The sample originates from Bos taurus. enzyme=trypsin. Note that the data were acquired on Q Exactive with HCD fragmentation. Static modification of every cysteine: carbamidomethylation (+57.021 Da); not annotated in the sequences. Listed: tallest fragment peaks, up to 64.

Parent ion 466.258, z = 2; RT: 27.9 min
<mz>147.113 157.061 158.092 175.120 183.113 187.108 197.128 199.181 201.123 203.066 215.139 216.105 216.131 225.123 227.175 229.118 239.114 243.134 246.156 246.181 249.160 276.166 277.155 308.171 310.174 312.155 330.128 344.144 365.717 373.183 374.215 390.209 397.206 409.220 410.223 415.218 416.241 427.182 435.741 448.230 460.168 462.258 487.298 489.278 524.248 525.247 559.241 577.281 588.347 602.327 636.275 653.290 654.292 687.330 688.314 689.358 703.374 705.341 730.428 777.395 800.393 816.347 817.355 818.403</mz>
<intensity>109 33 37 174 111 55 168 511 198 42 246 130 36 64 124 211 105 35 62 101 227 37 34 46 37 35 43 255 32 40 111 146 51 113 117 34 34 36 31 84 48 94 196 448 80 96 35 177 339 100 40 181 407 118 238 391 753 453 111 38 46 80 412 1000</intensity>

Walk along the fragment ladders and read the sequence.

Precursor record: m/z 466.258 | charge 2+ | neutral mass 930.501 Da.

y series, reading in from the C-terminus, initial value water plus a proton (19.018):
y1 147.113: +128.095 = K
y2 246.181: +99.068 = V
y4 462.258: +216.077 = a mass that would fit D + T, or E + S
y5 577.281: +115.023 = D
y6 705.341: +128.060 = Q
What remains between the final y ion and the whole peptide (MH+)? 226.17 = possibly L/I + L/I

Reading, N- to C-terminus: [226.17]QD[216.077]VK (unresolved stretches are given as masses).

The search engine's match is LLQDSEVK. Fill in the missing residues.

Gap 226.17 -> LL (226.168)
Gap 216.077 -> SE (216.075)
Whole peptide: calculated 930.502 Da, measured 930.501.

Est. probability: 0.99
Fragment matches:
199.181  a2
705.341  y6
688.314  y6-NH3
577.281  y5
227.175  b2
687.330  y6-H2O
147.113  y1
246.181  y2
462.258  y4
Probably mixed in: IDDVVNTR [z=2] - y1 175.120, b2 229.118, y2 276.166, b3 344.144, y3 390.209, y4 489.278, y5 588.347, y6 703.374, y7 818.403